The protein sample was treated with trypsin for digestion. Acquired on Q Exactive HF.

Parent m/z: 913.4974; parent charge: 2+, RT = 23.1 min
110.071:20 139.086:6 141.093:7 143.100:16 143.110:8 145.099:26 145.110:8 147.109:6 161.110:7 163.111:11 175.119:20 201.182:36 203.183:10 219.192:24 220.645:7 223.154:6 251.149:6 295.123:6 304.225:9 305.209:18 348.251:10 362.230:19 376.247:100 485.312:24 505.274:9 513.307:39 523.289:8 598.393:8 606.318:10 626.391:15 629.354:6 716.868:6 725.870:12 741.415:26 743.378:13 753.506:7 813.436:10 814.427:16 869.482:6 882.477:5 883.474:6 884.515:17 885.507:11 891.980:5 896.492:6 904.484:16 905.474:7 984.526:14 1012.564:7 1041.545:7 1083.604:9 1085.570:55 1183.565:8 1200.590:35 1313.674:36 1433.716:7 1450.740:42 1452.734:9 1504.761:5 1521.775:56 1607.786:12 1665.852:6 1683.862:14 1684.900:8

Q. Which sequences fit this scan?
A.
1. (itraq8)-AHLDTGLAHTTTGAR [99%]

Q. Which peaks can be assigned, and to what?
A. 110.071 immonium H | 175.119 y1 | 223.154 internal HL-CO | 251.149 internal HL | 305.209 tag ion | 348.251 a1 | 376.247 b1 | 485.312 a2 | 505.274 y5 | 513.307 b2 | 598.393 a3 | 606.318 y6 | 626.391 b3 | 716.868 y14-H2O++ | 725.870 y14++ | 741.415 b4 | 743.378 y7 | 904.484 precursor-H2O++ | 984.526 y10 | 1012.564 b7 | 1083.604 b8 | 1085.570 y11 | 1183.565 y12-NH3 | 1200.590 y12 | 1313.674 y13 | 1433.716 y14-NH3 | 1450.740 y14

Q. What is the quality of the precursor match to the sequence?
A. By calculation the m/z is 913.4947, which means an error of +2.9 ppm.

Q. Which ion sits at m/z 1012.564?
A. Identity of m/z 1012.564: b7 - the first 7 residues (AHLDTGL), charge 1+.

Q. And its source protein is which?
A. Large ribosomal subunit protein uL18 (C7M84_023450, A0A3R7MQM8), residues 144 to 158.